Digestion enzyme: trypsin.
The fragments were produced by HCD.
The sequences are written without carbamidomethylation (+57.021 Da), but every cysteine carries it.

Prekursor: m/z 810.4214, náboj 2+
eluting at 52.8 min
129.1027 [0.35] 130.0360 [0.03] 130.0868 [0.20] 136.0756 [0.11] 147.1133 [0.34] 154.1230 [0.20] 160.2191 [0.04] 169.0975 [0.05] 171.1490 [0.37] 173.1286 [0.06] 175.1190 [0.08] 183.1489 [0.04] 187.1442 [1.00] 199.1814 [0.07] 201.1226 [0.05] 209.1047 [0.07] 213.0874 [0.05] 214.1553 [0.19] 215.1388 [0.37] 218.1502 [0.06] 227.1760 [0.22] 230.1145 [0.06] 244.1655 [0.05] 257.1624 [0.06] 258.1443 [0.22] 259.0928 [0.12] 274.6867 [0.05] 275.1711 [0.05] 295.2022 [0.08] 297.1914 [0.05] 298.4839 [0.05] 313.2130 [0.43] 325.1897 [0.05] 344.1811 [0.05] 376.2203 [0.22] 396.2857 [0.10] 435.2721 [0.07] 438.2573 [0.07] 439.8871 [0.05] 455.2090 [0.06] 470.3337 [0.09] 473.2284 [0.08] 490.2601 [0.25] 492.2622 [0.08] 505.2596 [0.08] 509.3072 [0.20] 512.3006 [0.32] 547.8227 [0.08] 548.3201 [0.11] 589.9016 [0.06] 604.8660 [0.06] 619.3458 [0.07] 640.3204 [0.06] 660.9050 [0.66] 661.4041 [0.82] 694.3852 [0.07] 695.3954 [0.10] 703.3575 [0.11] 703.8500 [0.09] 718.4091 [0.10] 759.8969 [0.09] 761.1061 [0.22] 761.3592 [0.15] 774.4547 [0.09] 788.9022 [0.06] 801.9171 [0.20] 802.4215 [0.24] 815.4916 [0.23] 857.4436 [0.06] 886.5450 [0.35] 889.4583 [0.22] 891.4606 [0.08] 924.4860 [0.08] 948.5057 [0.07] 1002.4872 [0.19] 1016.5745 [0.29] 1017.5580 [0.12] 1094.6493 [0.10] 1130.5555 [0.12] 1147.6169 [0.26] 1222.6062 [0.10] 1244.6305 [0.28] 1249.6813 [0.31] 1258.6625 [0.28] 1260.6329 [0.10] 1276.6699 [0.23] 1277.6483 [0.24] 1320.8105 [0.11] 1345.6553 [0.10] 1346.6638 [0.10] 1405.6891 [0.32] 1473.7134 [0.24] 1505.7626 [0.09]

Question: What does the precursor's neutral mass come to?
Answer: Neutral mass = 2 × (m/z − 1.00728) = 1618.828 Da.

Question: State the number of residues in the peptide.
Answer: 13 residues.

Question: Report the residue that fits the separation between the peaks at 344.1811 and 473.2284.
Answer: The residue matching the gap of 129.0473 is glutamate (E), residue mass 129.0426.

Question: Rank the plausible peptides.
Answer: TLEEMELRIETQK - 0.99

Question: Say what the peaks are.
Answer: 147.1133: y_1; 275.1711: y_2; 376.2203: y_3; 505.2596: y_4; 774.4547: y_6; 1016.5745: y_8; 1147.6169: y_9; 1276.6699: y_10; 1405.6891: y_11; 703.3575: y_11 2+; 759.8969: y_12 2+; 215.1388: b_2; 344.1811: b_3; 473.2284: b_4; 1002.4872: b_8; 1244.6305: b_10; 1345.6553: b_11; 1473.7134: b_12; 129.1027: y_1-H2O; 130.0868: y_1-NH3; 257.1624: y_2-H2O; 258.1443: y_2-NH3; 435.2721: y_7-H2O 2+; 1258.6625: y_10-H2O; 455.2090: b_4-H2O; 187.1442: a_2; 801.9171: prec-NH3 2+; 802.4215: prec-NH3 2+ isotope; 1346.6638: b_11 isotope